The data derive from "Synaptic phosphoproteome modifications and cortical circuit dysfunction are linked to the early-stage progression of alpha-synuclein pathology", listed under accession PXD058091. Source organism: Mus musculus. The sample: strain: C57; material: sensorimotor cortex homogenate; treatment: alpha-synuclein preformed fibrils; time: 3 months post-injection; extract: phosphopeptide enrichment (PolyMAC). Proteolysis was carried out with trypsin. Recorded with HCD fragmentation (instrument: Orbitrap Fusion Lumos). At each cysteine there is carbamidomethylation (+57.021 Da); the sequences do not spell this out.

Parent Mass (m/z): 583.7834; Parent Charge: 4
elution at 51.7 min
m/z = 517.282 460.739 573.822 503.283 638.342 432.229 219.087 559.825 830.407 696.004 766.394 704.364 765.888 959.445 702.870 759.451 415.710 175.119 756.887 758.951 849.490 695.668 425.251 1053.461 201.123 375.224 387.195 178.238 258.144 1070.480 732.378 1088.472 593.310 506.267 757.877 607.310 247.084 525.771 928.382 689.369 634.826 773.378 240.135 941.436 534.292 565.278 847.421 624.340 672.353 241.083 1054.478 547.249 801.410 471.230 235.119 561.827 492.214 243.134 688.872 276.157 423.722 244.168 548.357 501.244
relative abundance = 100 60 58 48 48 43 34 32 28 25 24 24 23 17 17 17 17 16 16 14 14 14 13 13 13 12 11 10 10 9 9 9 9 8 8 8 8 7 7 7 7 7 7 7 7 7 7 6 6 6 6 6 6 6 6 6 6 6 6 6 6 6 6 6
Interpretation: RRPGPSPDGLLEEGS(ph)PTMVEK
Reliability: 99%
Modified residues: phosphorylation on S15 | Formula: C95H159N28O36PS | Explained intensity: 54% | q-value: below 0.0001 | Source protein: Anoctamin-8 (Ano8, Q6PB70) | Organism: Mus musculus | Measured neutral mass: 2331.104 Da
Fragment annotation:
276.157 y2 +EK
375.224 y3 +V
506.267 y4 +M
607.310 y5 +T
704.364 y6 +P
928.382 y8 +GS(ph)
432.229 b8++
460.739 b9++ +G
517.282 b10++ +L
573.822 b11++ +L
638.342 b12++ +E
702.870 b13++ +E
258.144 y2-H2O
773.378 y7-H3PO4
387.195 y7-H3PO4++
830.407 y8-H3PO4
415.710 y8-H3PO4++
959.445 y9-H3PO4
1088.472 y10-H3PO4
423.722 b8-NH3++
765.888 b15-H3PO4++
243.134 int(LE)
766.394 b15-H3PO4++ isotope